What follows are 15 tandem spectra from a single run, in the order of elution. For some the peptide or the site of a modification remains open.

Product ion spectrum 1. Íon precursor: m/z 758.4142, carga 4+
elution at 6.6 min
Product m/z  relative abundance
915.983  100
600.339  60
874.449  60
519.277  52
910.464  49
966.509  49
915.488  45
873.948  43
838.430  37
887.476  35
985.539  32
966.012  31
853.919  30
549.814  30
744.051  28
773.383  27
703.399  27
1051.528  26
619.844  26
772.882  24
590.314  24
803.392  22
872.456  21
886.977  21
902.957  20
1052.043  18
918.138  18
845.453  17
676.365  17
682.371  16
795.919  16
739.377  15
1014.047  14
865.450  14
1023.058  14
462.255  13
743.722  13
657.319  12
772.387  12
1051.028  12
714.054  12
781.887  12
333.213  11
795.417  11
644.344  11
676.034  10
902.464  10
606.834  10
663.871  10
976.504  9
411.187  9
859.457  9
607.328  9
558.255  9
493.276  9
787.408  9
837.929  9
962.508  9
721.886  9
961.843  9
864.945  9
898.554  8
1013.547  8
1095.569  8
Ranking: no reliable match

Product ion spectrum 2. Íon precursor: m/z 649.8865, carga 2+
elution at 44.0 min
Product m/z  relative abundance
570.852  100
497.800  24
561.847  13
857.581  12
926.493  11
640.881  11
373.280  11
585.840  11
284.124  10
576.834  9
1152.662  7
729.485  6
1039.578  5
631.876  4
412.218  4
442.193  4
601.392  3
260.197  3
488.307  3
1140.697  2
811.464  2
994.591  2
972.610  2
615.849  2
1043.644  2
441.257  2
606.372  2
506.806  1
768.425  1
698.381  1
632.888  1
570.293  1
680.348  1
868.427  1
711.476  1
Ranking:
#1 SAPADKKIN[Deamidated]IIK, almost certain
Modified residues: deamidation on N9
Theoretical neutral mass: 1297.7606 Da
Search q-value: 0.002
Stretches of unproven order: none
Annotation:
260.197	y2
284.124	internal-PAD
373.280	y3
412.218	internal-PADK
442.193	b5
488.307	y4
561.847	y10-H2O²⁺
570.293	b6
570.852	y10²⁺
576.834	b11²⁺
601.392	y5
606.372	y11²⁺
640.881	precursor-H2O²⁺
698.381	b7
729.485	y6
811.464	b8
857.581	y7
926.493	b9
972.610	y8
1039.578	b10
1043.644	y9
1140.697	y10
1152.662	b11

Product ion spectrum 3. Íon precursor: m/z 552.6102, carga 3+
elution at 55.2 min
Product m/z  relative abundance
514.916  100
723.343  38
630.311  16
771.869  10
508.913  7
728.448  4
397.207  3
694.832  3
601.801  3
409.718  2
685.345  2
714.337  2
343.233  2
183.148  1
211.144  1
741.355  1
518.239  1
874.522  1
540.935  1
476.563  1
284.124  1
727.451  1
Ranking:
#1 LPGEGTGPEICEAARR, highly likely
Modified residues: none
Theoretical neutral mass: 1654.8097 Da
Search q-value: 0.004
Stretches of unproven order: T6-E9, I10-R15
Annotation:
183.148	a2
211.144	b2
284.124	internal-PGE
397.207	b4
409.718	y7²⁺
514.916	y15³⁺
601.801	y11²⁺
630.311	y12²⁺
694.832	y13²⁺
714.337	y14-H2O²⁺
723.343	y14²⁺
741.355	b15²⁺
771.869	y15²⁺

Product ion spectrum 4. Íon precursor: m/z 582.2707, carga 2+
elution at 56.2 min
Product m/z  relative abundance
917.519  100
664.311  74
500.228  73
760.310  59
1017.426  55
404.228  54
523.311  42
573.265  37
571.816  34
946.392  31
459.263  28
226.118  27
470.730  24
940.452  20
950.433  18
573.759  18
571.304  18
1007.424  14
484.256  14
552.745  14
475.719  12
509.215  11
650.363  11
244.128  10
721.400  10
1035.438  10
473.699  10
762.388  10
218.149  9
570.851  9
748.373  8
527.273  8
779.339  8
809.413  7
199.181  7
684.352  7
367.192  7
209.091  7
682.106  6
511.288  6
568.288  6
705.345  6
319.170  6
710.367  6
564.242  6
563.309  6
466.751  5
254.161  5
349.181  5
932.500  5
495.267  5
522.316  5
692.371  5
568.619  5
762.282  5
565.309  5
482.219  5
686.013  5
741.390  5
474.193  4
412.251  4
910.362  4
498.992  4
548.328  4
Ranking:
#1 RPMDMEWAK, almost certain
Modified residues: none
Theoretical neutral mass: 1162.5263 Da
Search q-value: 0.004
Stretches of unproven order: M5-E6
Annotation:
218.149	y2
254.161	b2
367.192	b3-H2O
404.228	y3
473.699	b7²⁺
482.219	b4-H2O
500.228	b4
509.215	b8²⁺
573.265	precursor-H2O²⁺
573.759	precursor-NH3²⁺
664.311	y5
760.310	b6
779.339	y6
946.392	b7
1007.424	y8
1017.426	b8

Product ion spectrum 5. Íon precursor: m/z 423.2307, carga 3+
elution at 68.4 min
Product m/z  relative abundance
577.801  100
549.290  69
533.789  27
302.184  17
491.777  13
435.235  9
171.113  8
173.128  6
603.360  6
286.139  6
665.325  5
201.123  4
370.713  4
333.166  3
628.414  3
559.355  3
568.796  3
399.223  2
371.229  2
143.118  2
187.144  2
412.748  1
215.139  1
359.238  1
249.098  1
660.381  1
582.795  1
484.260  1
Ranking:
#1 LGDLQ[Deamidated]HPALFR, almost certain
Modified residues: deamidation on Q5
Theoretical neutral mass: 1266.6721 Da
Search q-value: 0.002
Stretches of unproven order: P7-R11
Annotation:
143.118	a2
171.113	b2
286.139	b3
302.184	y5²⁺
333.166	b6²⁺
370.713	y6²⁺
371.229	a4
399.223	b4
435.235	y7²⁺
491.777	y8²⁺
549.290	y9²⁺
568.796	y10-H2O²⁺
577.801	y10²⁺
603.360	y5
665.325	b6

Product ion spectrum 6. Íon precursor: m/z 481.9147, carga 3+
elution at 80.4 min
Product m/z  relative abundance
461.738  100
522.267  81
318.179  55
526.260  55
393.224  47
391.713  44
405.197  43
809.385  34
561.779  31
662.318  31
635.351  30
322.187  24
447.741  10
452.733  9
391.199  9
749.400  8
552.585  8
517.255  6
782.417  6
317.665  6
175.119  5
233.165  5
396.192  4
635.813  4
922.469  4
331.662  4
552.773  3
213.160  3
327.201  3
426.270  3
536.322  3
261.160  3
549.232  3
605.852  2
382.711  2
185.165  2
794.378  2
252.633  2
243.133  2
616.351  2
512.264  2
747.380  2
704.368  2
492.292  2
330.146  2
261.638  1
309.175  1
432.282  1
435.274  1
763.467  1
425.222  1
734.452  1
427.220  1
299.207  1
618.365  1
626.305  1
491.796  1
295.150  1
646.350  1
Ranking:
#1 KM[Oxidation]TDGLFLEAFR, almost certain
Modified residues: oxidation on M2
Theoretical neutral mass: 1442.7228 Da
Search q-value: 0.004
Stretches of unproven order: K1-G5
Annotation:
175.119	y1
233.165	internal-LF-CO
243.133	internal-LE
252.633	y4-H2O²⁺
261.160	internal-LF
261.638	y4²⁺
309.175	y5-H2O²⁺
318.179	y5²⁺
322.187	y2
331.662	b6²⁺
382.711	y6-H2O²⁺
391.713	y6²⁺
393.224	y3
396.192	b7-H2O²⁺
405.197	b7²⁺
452.733	b8-H2O²⁺
461.738	b8²⁺
517.255	b9-H2O²⁺
522.267	y4
526.260	b9²⁺
549.232	b5
552.773	b10-H2O²⁺
561.779	b10²⁺
626.305	b11-H2O²⁺
635.351	y5
662.318	b6
782.417	y6
809.385	b7
922.469	b8

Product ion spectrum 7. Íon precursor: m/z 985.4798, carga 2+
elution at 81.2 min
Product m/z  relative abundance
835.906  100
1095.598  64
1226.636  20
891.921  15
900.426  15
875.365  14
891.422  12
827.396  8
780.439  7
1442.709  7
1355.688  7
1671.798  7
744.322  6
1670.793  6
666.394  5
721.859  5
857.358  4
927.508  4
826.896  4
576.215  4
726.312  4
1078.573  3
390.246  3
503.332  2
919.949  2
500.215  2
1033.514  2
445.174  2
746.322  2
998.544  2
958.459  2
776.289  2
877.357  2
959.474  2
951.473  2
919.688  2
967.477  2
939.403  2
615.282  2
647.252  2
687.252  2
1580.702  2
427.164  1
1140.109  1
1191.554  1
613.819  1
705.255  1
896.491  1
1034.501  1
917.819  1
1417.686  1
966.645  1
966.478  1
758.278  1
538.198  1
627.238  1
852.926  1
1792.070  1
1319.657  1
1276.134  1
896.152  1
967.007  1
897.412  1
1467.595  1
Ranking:
#1 AVQ[Deamidated]PMSQ[Deamidated]MPAFNYLSKR, almost certain
Modified residues: deamidation on Q3 and deamidation on Q7
Theoretical neutral mass: 1968.9438 Da
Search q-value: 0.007
Stretches of unproven order: A1-V2, P4-M5, S15-R17
Annotation:
390.246	y3
445.174	internal-Q[Deamidated]PMS
503.332	y4
576.215	internal-PMSQ[Deamidated]M
613.819	y10²⁺
615.282	b6
666.394	y5
721.859	y12²⁺
726.312	b7-H2O
744.322	b7
780.439	y6
826.896	y14-H2O²⁺
827.396	y14-NH3²⁺
835.906	y14²⁺
857.358	b8-H2O
875.365	b8
891.422	y15-H2O²⁺
891.921	y15-NH3²⁺
900.426	y15²⁺
927.508	y7
998.544	y8
1078.573	y9-NH3
1095.598	y9
1226.636	y10
1355.688	y11
1442.709	y12
1580.702	b14
1670.793	y14
1671.798	y14 M+1

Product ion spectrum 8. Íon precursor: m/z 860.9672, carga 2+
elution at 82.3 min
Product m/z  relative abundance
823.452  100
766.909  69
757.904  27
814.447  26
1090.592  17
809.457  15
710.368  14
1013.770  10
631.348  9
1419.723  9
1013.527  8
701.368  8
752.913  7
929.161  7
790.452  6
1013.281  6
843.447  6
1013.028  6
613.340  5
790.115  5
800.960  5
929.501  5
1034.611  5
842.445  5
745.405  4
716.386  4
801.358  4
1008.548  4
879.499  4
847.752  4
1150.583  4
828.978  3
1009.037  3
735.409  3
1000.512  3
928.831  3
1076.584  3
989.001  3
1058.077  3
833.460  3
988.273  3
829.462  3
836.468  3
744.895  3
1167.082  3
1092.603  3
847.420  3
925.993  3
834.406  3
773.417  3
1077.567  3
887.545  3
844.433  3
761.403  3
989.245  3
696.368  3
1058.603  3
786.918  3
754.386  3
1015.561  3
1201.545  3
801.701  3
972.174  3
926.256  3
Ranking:
#1 LTM[Oxidation]VGLPNPEHTILIG, about even
Annotation:
613.340	b6-H2O
631.348	b6
701.368	b13-H2O²⁺
710.368	b13²⁺
744.895	y14-H2O²⁺
757.904	b14-H2O²⁺
766.909	b14²⁺
814.447	b15-H2O²⁺
823.452	b15²⁺
842.445	b8
879.499	y8
1090.592	y10
1419.723	b13

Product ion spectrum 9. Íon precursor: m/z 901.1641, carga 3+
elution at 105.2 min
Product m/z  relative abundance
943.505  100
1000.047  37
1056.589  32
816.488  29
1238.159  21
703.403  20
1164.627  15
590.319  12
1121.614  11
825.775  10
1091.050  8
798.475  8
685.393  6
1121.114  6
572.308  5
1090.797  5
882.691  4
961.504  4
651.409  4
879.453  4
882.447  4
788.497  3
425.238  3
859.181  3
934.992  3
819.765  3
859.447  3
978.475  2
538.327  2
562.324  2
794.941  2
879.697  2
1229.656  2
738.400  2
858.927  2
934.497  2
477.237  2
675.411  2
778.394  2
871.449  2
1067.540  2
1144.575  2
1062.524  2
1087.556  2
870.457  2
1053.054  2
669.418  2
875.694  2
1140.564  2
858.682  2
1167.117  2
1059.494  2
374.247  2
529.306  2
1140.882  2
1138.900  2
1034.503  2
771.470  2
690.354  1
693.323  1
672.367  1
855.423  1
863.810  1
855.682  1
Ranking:
#1 ILFSEILPAQ[Deamidated]IPFSEIN[Deamidated]RELNKK, about even
#2 ILFSEILPAQ[Deamidated]IPFSEINRELN[Deamidated]KK, about even
Localization is not certain.
Annotation (first sequence):
374.247	b3
477.237	internal-LFSE
562.324	a5
572.308	b5-H2O
590.319	b5
675.411	a6
685.393	b6-H2O
703.403	b6
738.400	y12²⁺
788.497	a7
794.941	y13²⁺
798.475	b7-H2O
816.488	b7
825.775	y21³⁺
934.497	y16-H2O²⁺
934.992	y16-NH3²⁺
943.505	y16²⁺
1000.047	y17²⁺
1056.589	y18²⁺
1121.114	y19²⁺
1121.614	y19²⁺ M+1
1164.627	y20²⁺
1229.656	y21-NH3²⁺
1238.159	y21²⁺

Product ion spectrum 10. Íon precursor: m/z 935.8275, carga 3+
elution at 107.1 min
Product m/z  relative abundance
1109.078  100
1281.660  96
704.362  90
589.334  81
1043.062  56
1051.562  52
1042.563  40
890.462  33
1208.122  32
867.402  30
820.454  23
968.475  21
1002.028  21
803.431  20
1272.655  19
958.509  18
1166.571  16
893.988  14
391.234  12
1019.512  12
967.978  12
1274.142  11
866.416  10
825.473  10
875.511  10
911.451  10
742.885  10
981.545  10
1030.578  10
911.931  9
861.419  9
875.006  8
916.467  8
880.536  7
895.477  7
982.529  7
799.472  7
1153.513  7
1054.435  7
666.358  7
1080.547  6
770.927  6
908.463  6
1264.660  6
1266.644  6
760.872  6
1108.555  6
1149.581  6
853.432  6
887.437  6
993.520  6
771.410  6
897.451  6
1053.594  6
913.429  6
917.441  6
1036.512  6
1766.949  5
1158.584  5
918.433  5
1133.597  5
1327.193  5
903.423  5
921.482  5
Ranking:
#1 VLPLRSN[Deamidated]VPAISQ[Deamidated]YVFESVDPTFPK, more likely than not
Annotation:
391.234	y3
589.334	y5
704.362	y6
770.927	b14²⁺
803.431	y7
820.454	b15²⁺
890.462	y8
893.988	b16²⁺
958.509	b17²⁺
993.520	b18-NH3²⁺
1002.028	b18²⁺
1019.512	y9
1042.563	b19-H2O²⁺
1043.062	b19-H2O²⁺ M+1
1051.562	b19²⁺
1109.078	b20²⁺
1166.571	y10
1208.122	b22²⁺
1272.655	b23-H2O²⁺
1281.660	b23²⁺

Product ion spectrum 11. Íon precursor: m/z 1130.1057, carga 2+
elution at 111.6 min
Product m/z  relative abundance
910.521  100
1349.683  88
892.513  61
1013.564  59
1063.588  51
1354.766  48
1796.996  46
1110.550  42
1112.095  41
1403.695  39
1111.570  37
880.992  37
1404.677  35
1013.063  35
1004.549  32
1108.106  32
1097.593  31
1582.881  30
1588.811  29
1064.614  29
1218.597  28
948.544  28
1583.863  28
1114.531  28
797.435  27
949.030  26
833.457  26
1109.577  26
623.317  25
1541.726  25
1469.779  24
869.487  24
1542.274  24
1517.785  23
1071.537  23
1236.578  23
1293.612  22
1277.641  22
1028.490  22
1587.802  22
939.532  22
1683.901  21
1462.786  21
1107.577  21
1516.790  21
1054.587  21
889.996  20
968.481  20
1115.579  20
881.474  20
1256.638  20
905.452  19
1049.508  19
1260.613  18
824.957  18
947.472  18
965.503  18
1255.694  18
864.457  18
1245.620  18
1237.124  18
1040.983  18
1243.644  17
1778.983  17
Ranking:
#1 EKPITIDLPTFVDLTIVETD, almost certain
Modified residues: none
Theoretical neutral mass: 2258.1933 Da
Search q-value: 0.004
Stretches of unproven order: E1-D7, P9-F11
Annotation:
797.435	b7
833.457	b15-H2O²⁺
889.996	b16-H2O²⁺
892.513	b8-H2O
905.452	y8
910.521	b8
939.532	b17-H2O²⁺
948.544	b17²⁺
1004.549	b18-NH3²⁺
1013.063	b18²⁺
1013.564	b18²⁺ M+1
1054.587	b19-H2O²⁺
1063.588	b19²⁺
1255.694	b11
1349.683	y12
1354.766	b12
1462.786	y13
1469.779	b13
1582.881	b14
1683.901	b15
1778.983	b16-H2O
1796.996	b16

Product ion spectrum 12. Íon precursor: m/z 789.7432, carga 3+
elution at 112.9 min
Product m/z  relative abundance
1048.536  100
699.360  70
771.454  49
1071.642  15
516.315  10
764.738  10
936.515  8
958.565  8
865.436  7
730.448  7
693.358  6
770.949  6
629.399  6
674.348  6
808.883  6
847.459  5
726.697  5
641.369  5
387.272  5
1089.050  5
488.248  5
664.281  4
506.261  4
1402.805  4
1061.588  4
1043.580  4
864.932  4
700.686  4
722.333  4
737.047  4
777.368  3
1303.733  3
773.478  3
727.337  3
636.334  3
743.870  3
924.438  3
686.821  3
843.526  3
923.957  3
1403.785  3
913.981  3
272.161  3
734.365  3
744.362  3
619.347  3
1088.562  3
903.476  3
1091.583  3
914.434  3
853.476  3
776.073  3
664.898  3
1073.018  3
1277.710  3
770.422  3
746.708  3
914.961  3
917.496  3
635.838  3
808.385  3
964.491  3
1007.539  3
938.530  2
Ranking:
#1 TGIPATPEIAHLLEFIESSERG, highly likely
Modified residues: none
Theoretical neutral mass: 2366.2118 Da
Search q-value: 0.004
Stretches of unproven order: T1-G2, P4-A5, E8-H11, L12-E14, E17-G22
Annotation:
272.161	b3
664.281	y6
699.360	y19³⁺
737.047	y20³⁺
777.368	y7
865.436	y15²⁺
913.981	y16²⁺
924.438	y8
964.491	y17²⁺
1048.536	y19²⁺
1088.562	b11

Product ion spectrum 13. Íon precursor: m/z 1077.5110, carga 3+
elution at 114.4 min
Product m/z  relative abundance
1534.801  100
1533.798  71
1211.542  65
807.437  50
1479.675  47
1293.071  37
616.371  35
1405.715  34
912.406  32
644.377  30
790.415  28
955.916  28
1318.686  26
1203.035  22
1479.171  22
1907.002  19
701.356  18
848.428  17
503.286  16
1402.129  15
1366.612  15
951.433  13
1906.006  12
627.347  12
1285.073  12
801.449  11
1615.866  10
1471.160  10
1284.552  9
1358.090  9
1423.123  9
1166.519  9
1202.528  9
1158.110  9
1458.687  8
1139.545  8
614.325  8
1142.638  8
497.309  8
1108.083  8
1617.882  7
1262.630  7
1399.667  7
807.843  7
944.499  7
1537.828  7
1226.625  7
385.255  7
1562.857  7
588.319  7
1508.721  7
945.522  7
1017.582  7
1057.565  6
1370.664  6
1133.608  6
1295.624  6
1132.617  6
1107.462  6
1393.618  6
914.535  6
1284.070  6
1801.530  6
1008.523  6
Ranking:
#1 NVVLAFYPLDWSPICTNENTCFSNDLPR with an M+2 precursor, almost certain
Modified residues: none
Theoretical neutral mass: 3227.5056 Da
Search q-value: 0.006
Stretches of unproven order: N1-V3, P8-L9, P13-I14, C15-E18, N19-T20, N24-D25, L26-R28
Annotation:
385.255	y3
497.309	b5
614.325	y5
627.347	b6-NH3
644.377	b6
701.356	y6
790.415	b7-NH3
807.437	b7
848.428	y7
912.406	y16²⁺
951.433	y8
955.916	y17²⁺
1017.582	b9
1132.617	b10
1166.519	y10
1202.528	y21-H2O²⁺
1203.035	y21-NH3²⁺
1211.542	y21²⁺
1284.070	y22-H2O²⁺
1284.552	y22-NH3²⁺
1293.071	y22²⁺
1318.686	b11
1358.090	y23-NH3²⁺
1366.612	y23²⁺
1393.618	y24-NH3²⁺
1402.129	y24²⁺
1405.715	b12
1458.687	y25²⁺
1615.866	b14

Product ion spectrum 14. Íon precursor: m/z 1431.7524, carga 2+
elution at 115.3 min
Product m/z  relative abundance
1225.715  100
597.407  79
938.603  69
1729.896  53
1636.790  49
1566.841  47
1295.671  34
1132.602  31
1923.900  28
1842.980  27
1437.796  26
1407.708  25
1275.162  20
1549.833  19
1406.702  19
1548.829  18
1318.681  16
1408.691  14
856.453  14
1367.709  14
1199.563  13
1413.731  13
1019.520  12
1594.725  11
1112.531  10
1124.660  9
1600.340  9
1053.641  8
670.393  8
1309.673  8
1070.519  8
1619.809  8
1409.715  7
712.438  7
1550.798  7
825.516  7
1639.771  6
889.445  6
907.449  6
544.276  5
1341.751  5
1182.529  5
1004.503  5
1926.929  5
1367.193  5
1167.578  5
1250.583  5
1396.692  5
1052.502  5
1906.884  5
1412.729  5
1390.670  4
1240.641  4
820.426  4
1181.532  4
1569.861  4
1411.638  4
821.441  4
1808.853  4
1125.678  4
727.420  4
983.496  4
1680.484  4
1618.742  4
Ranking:
#1 KPSPFLGEYLYEPDTADILDVLIPR with an M+1 precursor, almost certain
Modified residues: none
Theoretical neutral mass: 2860.4899 Da
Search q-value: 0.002
Stretches of unproven order: P4-L6, P13-D14, V21-R25
Annotation:
544.276	internal-PFLGE
597.407	y5
670.393	b6
712.438	y6
727.420	b7
825.516	y7
856.453	b8
938.603	y8
1019.520	b9
1053.641	y9
1124.660	y10
1132.602	b10
1225.715	y11
1275.162	y22²⁺
1295.671	b11
1309.673	y23-H2O²⁺
1318.681	y23²⁺
1367.193	y24²⁺
1406.702	b12-H2O
1407.708	b12-H2O M+1
1437.796	y13
1548.829	y14-H2O
1549.833	y14-NH3
1566.841	y14
1636.790	b14
1729.896	y15
1808.853	b16
1842.980	y16
1906.884	b17-NH3
1923.900	b17

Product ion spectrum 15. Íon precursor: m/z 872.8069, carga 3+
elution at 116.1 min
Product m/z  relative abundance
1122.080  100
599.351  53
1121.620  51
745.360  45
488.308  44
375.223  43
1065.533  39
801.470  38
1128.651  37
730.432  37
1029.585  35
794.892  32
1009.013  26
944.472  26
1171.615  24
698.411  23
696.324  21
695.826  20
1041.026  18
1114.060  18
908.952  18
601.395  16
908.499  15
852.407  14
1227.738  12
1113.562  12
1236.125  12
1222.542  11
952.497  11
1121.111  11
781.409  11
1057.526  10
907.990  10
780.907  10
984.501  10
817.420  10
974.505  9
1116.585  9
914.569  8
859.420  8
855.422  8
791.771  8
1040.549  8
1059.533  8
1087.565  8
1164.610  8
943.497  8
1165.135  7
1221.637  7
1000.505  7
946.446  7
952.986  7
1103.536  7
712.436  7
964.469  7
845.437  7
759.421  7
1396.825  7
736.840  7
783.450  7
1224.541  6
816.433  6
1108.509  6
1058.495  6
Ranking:
#1 TALVMLTAPSTLGLFEEELPEVVR with an M+1 precursor, about even
Annotation:
599.351	y5
712.436	y6
783.450	b8-H2O
907.990	y16²⁺
908.499	y16²⁺ M+1
943.497	y17²⁺
952.497	y8-H2O

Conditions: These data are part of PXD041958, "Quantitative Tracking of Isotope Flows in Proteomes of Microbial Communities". The study develops a proteomic stable isotope probing method that identifies and quantifies 15N incorporation into thousands of proteins from microbial community samples. It was validated with acid mine drainage biofilm standards of known 15N enrichment and then used to follow 15N flow from established into regrowing biofilms over time. These runs are repeat injections of one dynamic SIP sample at the first time point. Sample details: organism: acid mine drainage microbial community; material: biofilm; time: time point 0; setting: laboratory bioreactor, 40 °C, aerobic. Peptides were produced with trypsin as the protease. Spectra were recorded on LTQ Orbitrap Velos using CID fragmentation.